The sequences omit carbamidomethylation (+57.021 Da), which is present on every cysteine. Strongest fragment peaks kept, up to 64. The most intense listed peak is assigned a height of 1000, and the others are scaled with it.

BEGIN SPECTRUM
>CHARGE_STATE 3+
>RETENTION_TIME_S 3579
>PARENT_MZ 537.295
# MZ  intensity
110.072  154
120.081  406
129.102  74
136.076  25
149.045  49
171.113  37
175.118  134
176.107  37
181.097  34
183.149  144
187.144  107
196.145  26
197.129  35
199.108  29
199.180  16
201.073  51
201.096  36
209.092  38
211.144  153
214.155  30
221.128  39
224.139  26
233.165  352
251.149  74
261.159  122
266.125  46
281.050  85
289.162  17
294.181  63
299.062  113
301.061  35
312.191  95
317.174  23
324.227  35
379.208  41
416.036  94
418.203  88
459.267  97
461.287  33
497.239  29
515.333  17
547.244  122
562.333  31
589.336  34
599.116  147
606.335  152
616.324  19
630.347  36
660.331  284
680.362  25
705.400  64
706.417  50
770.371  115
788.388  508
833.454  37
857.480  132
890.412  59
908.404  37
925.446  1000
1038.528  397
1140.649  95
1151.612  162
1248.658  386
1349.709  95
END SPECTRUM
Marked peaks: y1 175.12, y3 418.20, y4 547.24, y5 660.33, y6 788.39, y7 925.45, y8 1038.53, y9 1151.61, y10 1248.66, y11 1349.71, b2 261.16, y6-18 770.37, y10-17^2 616.32, a2 233.17, internal TP-28 171.11, internal TP-18 181.10, internal PL-28 183.15, internal TP 199.11, internal PL 211.14, internal LH 251.15, internal HQ 266.13, internal TPL-18 294.18, internal TPL 312.19, internal PLL 324.23, internal LHQ 379.21, internal PLLH 461.29, imm H 110.07, imm F 120.08
Best match: IFTPLLHQIENER [0.99]
Modifications: none
Calculated mass: 1608.8624 Da
Observed mass: 1608.863 Da

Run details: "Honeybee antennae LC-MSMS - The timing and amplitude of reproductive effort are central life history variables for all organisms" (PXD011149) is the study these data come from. The sample derives from Apis mellifera. The study asks why honey bees selected for royal jelly production raise far more queens, focusing on sensory differences in nurse bees. Antennal proteomes of nurse bees from unselected Italian bees and royal jelly bees (3 colonies each) were compared by label-free quantification. Proteolysis: trypsin. Spectrometer: Q Exactive.